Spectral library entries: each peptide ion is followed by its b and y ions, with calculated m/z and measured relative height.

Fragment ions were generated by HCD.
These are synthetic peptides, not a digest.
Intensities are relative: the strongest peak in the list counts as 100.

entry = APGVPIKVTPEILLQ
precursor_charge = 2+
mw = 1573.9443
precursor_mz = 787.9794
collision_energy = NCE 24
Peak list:
    peak 147.076 24 y_1
    peak 169.097 1 b_2
    peak 226.119 4 b_3
    peak 260.160 39 y_2
    peak 325.187 41 b_4
    peak 373.245 10 y_3
    peak 422.240 1 b_5
    peak 486.329 2 y_4
    peak 535.324 4 b_6
    peak 545.319 3 b_11^2
    peak 601.861 36 b_12^2
    peak 625.890 3 y_11^2
    peak 658.403 100 b_13^2
    peak 663.419 1 b_7
    peak 675.424 1 y_12^2
    peak 712.424 7 y_6
    peak 714.945 52 b_14^2
    peak 752.461 1 y_14^2
    peak 762.487 3 b_8
    peak 813.472 2 y_7
    peak 863.535 9 b_9
    peak 912.540 1 y_8
    peak 1040.635 1 y_9
    peak 1089.630 5 b_11
    peak 1153.719 1 y_10
    peak 1202.714 18 b_12
    peak 1250.772 31 y_11
    peak 1315.798 30 b_13
    peak 1406.862 1 y_13
    peak 1428.882 14 b_14
END

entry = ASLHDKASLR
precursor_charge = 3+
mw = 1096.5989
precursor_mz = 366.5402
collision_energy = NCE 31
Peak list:
    peak 159.076 7 b_2
    peak 175.119 15 y_1
    peak 188.121 1 y_3^2
    peak 223.640 1 y_4^2
    peak 287.687 2 y_5^2
    peak 288.203 5 y_2
    peak 326.674 1 b_6^2
    peak 345.201 4 y_6^2
    peak 362.193 1 b_7^2
    peak 375.235 26 y_3
    peak 409.219 1 b_4
    peak 413.730 100 y_7^2
    peak 446.272 30 y_4
    peak 462.251 1 b_9^2
    peak 470.272 17 y_8^2
    peak 513.788 38 y_9^2
    peak 524.246 2 b_5
    peak 574.367 33 y_5
    peak 652.341 3 b_6
    peak 689.394 49 y_6
    peak 826.453 9 y_7
END

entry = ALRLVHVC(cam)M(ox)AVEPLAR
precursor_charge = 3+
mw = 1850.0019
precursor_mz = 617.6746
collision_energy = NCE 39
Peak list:
    peak 175.119 100 y_1
    peak 185.128 15 b_2
    peak 228.650 4 y_4^2
    peak 246.156 11 y_2
    peak 341.230 28 b_3
    peak 345.724 74 b_6^2
    peak 395.258 25 b_7^2
    peak 454.314 10 b_4
    peak 456.293 94 y_4
    peak 475.274 29 b_8^2
    peak 548.791 7 b_9^2
    peak 553.382 62 b_5
    peak 584.310 10 b_10^2
    peak 585.336 40 y_5
    peak 684.404 33 y_6
    peak 690.441 90 b_6
    peak 698.365 5 b_12^2
    peak 755.441 42 y_7
    peak 789.509 20 b_7
    peak 902.476 5 y_8
END

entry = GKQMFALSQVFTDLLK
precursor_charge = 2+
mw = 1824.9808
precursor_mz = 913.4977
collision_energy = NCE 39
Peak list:
    peak 147.113 94 y_1
    peak 186.124 100 b_2
    peak 260.197 67 y_2
    peak 314.182 67 b_3
    peak 373.281 26 y_3
    peak 445.223 23 b_4
    peak 488.308 39 y_4
    peak 589.356 39 y_5
    peak 592.291 19 b_5
    peak 663.328 17 b_6
    peak 736.424 49 y_6
    peak 776.412 14 b_7
    peak 835.492 27 y_7
    peak 1050.583 32 y_9
    peak 1163.667 15 y_10
    peak 1234.704 23 y_11
    peak 1381.773 18 y_12
END

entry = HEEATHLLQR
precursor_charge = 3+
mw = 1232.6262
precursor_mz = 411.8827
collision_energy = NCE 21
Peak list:
    peak 175.119 7 y_1
    peak 265.176 3 y_4^2
    peak 267.109 14 b_2
    peak 303.178 14 y_2
    peak 333.706 26 y_5^2
    peak 353.151 100 b_6^2
    peak 384.230 3 y_6^2
    peak 409.693 54 b_7^2
    peak 416.262 80 y_3
    peak 419.748 6 y_7^2
    peak 466.235 9 b_8^2
    peak 467.188 3 b_4
    peak 484.270 26 y_8^2
    peak 529.346 82 y_4
    peak 530.265 7 b_9^2
    peak 548.791 51 y_9^2
    peak 568.236 23 b_5
    peak 666.405 7 y_5
    peak 705.295 15 b_6
END